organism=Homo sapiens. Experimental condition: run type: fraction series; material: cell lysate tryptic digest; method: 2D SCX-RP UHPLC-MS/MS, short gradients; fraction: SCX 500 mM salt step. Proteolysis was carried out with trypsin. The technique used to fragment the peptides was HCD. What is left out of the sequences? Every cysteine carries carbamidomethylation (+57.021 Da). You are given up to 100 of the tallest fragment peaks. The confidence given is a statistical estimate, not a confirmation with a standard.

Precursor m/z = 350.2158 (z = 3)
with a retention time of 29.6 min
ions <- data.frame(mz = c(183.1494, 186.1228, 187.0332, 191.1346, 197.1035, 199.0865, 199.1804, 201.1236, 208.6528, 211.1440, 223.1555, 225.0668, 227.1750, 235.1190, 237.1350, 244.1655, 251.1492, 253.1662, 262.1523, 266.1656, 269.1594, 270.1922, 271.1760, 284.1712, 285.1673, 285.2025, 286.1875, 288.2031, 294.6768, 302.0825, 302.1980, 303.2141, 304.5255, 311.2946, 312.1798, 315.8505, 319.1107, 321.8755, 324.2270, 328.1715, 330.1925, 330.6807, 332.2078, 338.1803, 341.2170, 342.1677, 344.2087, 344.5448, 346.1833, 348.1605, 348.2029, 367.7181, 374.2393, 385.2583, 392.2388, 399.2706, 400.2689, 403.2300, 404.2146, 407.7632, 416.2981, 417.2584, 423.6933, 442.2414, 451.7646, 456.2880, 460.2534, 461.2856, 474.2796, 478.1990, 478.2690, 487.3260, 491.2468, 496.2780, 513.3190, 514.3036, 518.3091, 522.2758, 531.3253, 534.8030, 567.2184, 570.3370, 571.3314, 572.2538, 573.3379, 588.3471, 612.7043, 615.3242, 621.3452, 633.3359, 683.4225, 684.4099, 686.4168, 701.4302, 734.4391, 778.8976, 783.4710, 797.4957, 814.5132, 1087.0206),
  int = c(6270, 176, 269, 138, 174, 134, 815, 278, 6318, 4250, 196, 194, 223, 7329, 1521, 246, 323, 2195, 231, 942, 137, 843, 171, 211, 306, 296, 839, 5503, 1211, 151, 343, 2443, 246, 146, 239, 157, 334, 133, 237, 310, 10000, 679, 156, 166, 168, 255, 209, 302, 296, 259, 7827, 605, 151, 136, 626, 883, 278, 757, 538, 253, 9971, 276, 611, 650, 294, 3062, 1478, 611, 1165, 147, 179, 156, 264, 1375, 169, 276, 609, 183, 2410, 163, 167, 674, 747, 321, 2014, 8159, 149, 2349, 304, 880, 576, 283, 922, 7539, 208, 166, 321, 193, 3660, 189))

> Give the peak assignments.
303.2141	y2 +RK
416.2981	y3 +L
208.6528	y3^2+
531.3253	y4 +D
266.1656	y4^2+
588.3471	y5 +G
294.6768	y5^2+
701.4302	y6 +L
814.5132	y7 +L
407.7632	y7^2+
456.2880	y8^2+ +P
304.5255	y8^3+
235.1190	b2 +HP
348.2029	b3 +L
461.2856	b4 +L
518.3091	b5 +G
633.3359	b6 +D
451.7646	b8^2+ +LR
285.2025	y2-18
286.1875	y2-17
399.2706	y3-17
513.3190	y4-18
514.3036	y4-17
570.3370	y5-18
683.4225	y6-18
684.4099	y6-17
797.4957	y7-17
330.1925	b3-18
615.3242	b6-18
344.2087	precursor-18^3+
183.1494	int PL-28
199.1804	int LL-28
211.1440	int PL
227.1750	int LL
270.1922	int LR
324.2270	int PLL
442.2414	int GDLR
496.2780	int PLLGD

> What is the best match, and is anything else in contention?
1) HPLLGDLRK | near certain, 99%